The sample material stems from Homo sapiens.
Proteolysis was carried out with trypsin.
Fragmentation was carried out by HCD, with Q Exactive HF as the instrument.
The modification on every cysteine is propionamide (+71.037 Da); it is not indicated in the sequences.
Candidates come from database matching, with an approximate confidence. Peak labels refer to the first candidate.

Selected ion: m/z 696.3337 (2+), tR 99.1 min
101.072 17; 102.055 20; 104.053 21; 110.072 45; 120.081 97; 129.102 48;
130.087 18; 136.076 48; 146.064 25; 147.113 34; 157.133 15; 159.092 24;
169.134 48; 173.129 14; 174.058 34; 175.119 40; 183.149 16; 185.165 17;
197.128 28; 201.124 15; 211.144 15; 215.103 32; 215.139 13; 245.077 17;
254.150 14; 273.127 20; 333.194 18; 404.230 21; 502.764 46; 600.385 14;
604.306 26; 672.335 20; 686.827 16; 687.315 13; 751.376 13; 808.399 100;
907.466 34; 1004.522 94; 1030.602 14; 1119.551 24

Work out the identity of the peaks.
y(1) (147.113); y(2) (333.194); y(3) (404.230); y(5) (604.306); y(6) (751.376); y(7) (808.399); y(8) (907.466); y(9) (1004.522); y(9)^2 (502.764); y(10) (1119.551); b(1) (174.058); b(2) (273.127); y(1)-H2O (129.102); y(1)-NH3 (130.087); a(1) (146.064); int(PV-CO) (169.134); int(PV) (197.128); int(VD) (215.103); int(PVG) (254.150); immonium E (102.055); immonium M (104.053); immonium F (120.081); immonium W (159.092)

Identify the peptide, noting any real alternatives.
(ac)-MVDPVGFAEAWK (0.99)

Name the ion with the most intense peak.
The peak at m/z 808.399 is assigned to y(7), which represents the last 7 residues (GFAEAWK), charge 1+.

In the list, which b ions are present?
b1 and b2.

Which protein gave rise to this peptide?
Breakpoint cluster region protein (BCR, P11274), residues 1 to 12.